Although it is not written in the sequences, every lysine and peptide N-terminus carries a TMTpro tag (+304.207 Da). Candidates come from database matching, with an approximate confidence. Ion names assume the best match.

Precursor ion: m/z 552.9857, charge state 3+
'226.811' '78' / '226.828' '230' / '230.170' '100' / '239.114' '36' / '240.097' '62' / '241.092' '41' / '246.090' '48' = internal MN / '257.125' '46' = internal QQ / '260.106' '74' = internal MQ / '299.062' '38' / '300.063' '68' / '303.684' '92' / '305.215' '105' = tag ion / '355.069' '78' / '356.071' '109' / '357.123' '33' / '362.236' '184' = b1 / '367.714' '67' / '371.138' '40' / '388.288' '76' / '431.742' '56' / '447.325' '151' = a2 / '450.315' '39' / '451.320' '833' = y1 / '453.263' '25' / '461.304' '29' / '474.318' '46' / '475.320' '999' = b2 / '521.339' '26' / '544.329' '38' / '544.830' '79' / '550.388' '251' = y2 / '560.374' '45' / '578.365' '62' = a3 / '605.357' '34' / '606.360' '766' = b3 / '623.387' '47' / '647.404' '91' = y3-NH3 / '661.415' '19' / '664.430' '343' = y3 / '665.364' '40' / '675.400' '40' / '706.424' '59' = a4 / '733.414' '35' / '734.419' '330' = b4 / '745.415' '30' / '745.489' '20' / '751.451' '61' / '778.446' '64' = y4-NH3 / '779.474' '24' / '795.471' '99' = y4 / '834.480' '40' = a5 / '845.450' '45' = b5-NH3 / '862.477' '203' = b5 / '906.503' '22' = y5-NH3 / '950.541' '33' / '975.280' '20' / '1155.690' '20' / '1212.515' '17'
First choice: GIMQQMNVK, probability 0.99
Modified residues: only the fixed ones | Formula: C59[13C]14H127N15[15N]4O19S2 | Share of listed intensity explained: 71% | Backbone bonds with an ion: 8 of 8 | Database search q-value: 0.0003 | Measured neutral mass: 1655.935 Da | Order taken from the database: none

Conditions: Enzymatic digestion was performed using trypsin. Spectra from Orbitrap Fusion Lumos.